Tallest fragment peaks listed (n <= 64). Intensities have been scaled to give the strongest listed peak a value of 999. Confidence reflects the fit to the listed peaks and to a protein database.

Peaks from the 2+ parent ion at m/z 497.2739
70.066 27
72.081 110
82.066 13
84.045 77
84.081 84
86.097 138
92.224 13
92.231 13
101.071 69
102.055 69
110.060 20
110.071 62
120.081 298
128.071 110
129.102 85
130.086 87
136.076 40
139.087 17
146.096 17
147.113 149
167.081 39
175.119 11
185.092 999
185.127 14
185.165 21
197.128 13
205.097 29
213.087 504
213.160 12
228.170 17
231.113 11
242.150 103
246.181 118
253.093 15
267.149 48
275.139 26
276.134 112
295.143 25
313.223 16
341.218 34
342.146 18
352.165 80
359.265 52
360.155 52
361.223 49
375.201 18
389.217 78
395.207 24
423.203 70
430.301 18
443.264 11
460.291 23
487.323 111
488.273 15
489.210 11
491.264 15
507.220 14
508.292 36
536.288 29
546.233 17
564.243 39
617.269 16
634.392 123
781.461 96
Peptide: (+26)-GEFFGALVK
Confidence: favoured, 80%
Alternatives: something unlisted, outside chance, 20%
Neutral mass: 992.533 Da
Peaks accounted for: 72.081 imm(V), 84.045 b1, 84.081 imm(K-NH3), 86.097 imm(L/I), 102.055 imm(E), 120.081 imm(F), 129.102 y1-H2O, 130.086 y1-NH3, 147.113 y1, 185.092 a2, 185.127 internal AL, 185.165 internal LV-CO, 205.097 internal FG, 213.087 b2, 213.160 internal LV, 228.170 y2-H2O, 242.150 internal GAL, 246.181 y2, 267.149 internal FF-CO, 276.134 internal FGA, 295.143 internal FF, 341.218 internal GALV, 342.146 b3-H2O, 352.165 internal FFG, 359.265 y3, 360.155 b3, 389.217 internal FGAL, 423.203 internal FFGA, 430.301 y4, 487.323 y5, 488.273 prec-H2O^2, 489.210 b4-H2O, 507.220 b4, 546.233 b5-H2O, 564.243 b5, 617.269 b6-H2O, 634.392 y6, 781.461 y7

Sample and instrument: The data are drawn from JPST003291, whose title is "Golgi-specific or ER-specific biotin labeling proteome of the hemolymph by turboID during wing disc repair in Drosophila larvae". The sample analysed here came from Drosophila melanogaster. Experimental condition: material: larval hemolymph; genotype: fat body Mgat2-V5-TurboID (Golgi-targeted); treatment: wing disc ablation. For digestion, trypsin was used. Acquisition: HCD on Q Exactive.